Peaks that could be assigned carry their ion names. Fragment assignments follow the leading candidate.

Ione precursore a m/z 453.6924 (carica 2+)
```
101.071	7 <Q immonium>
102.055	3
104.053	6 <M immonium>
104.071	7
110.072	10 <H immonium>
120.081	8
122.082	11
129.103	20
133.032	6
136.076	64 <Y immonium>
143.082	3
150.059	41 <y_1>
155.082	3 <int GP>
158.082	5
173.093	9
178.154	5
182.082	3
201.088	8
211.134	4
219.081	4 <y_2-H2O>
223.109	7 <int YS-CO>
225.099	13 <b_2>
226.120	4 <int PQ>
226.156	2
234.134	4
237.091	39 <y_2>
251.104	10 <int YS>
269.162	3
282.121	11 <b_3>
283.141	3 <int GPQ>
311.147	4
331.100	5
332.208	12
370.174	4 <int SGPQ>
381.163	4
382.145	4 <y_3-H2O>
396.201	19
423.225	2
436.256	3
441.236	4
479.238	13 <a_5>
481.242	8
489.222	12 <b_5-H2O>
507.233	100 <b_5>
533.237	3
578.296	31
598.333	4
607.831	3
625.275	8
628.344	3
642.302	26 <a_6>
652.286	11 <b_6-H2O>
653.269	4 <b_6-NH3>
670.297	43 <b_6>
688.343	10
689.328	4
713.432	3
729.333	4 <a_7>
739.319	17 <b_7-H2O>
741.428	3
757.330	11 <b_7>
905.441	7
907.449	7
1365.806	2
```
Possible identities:
1) HSGPQYSM, probability 99%
Mods: none
Theoretical neutral mass: 905.3702 Da
Share of listed intensity explained: 65%
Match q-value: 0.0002
Protein: E3 ubiquitin-protein ligase TRIM33 (TRIM33, Q9UPN9)
Position in protein: 605-612
Organism: Homo sapiens
Observed mass: 905.370 Da
Residues whose order the peaks leave open: H1-S2, P4-Q5

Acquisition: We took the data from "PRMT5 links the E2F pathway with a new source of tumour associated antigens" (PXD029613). Sample: Homo sapiens. HLA class I complexes immunoprecipitated with W6/32 antibody, eluted with acetic acid, peptides separated on ProSwift RP-1S into two pooled fractions (even/odd), label-free, Orbitrap Fusion Lumos. Recorded for this sample: strain: HCT116; material: colon cancer cells. Digestion: none; peptides measured without protease treatment. Source instrument: Orbitrap Fusion Lumos.